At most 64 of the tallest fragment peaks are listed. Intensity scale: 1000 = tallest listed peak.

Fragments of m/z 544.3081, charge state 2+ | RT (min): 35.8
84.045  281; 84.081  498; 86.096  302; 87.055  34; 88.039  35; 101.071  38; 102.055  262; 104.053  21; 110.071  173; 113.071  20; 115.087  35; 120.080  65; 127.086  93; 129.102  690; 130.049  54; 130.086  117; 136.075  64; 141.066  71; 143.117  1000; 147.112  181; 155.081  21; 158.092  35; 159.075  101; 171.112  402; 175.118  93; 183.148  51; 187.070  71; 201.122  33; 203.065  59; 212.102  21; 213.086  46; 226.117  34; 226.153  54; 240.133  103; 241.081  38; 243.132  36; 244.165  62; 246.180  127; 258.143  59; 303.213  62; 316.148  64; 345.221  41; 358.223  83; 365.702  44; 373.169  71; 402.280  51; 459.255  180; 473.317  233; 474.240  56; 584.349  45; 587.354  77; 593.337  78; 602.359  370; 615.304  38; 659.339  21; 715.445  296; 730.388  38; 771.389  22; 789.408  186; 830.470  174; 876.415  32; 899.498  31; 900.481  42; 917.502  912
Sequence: AVSDLEAVRK
Estimated confidence: high, 99%
Other candidates: none close
PTMs: none
Theoretical neutral mass: 1086.6033 Da
Precursor error: -1.5 ppm
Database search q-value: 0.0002
Measured neutral mass: 1086.602 Da
Stretches of unproven order: A1-V2
Peak identities: imm(E-18) 84.045 | imm(K-17) 84.081 | imm(L/I) 86.096 | imm(D) 88.039 | imm(E) 102.055 | y1-18 129.102 | y1-17 130.086 | a2 143.117 | y1 147.112 | b2 171.112 | int(SD) 203.065 | b3-18 240.133 | int(LE) 243.132 | b3 258.143 | y2 303.213 | int(SDL) 316.148 | y6^2+ 358.223 | b4 373.169 | y3 402.280 | y8^2+ 459.255 | y4 473.317 | y5-18 584.349 | y5 602.359 | y6 715.445 | y7 830.470 | y8-18 899.498 | y8-17 900.481 | y8 917.502

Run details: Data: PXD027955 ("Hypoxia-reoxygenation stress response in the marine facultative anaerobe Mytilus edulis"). Taxonomy: Mytilus edulis. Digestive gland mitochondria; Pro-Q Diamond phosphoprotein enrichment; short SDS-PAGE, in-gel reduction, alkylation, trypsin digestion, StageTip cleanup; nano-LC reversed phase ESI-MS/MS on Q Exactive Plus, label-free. Conditions of this sample: material: digestive gland mitochondria; extract: phosphoprotein enrichment; treatment: hypoxia-reoxygenation (10 min anoxia, 15 min reoxygenation). The digest was prepared with trypsin.